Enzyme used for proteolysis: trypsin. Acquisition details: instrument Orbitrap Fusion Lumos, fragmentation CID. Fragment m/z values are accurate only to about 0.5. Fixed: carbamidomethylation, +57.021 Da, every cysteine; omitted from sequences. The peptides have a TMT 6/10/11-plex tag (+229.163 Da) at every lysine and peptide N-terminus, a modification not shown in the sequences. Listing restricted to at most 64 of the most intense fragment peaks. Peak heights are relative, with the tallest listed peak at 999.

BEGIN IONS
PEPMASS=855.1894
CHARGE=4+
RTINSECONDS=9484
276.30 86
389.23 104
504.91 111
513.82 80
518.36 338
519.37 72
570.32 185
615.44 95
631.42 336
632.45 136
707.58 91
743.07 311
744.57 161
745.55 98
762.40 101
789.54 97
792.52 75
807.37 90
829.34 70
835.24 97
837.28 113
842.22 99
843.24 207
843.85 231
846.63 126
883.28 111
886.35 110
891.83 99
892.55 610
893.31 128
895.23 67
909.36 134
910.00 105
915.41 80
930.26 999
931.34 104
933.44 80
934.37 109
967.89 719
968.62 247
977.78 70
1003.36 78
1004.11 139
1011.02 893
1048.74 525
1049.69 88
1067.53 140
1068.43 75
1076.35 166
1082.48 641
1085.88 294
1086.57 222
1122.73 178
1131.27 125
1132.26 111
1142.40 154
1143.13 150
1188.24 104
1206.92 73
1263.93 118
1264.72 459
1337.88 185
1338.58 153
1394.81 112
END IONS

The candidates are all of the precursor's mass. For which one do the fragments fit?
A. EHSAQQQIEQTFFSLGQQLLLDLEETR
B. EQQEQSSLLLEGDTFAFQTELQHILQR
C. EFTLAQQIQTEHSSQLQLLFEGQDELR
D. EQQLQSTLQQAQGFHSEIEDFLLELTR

Candidate D, EQQLQSTLQQAQGFHSEIEDFLLELTR. Matched b and y fragment ions: 7 for A, 6 for B, 2 for C and 18 for D.

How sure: 99%
Fragment assignments:
  276.30 y2
  389.23 y3
  518.36 y4
  519.37 y4 isotope
  615.44 b3
  631.42 y5
  632.45 y5 isotope
  743.07 b11++
  744.57 y6
  745.55 y6 isotope
  909.36 b14++
  967.89 y16++
  968.62 b15-H2O++
  977.78 b15++
  1003.36 y17++
  1067.53 y18++
  1085.88 b17++
  1131.27 y19++
  1142.40 b18++
  1206.92 b19++
  1337.88 b21++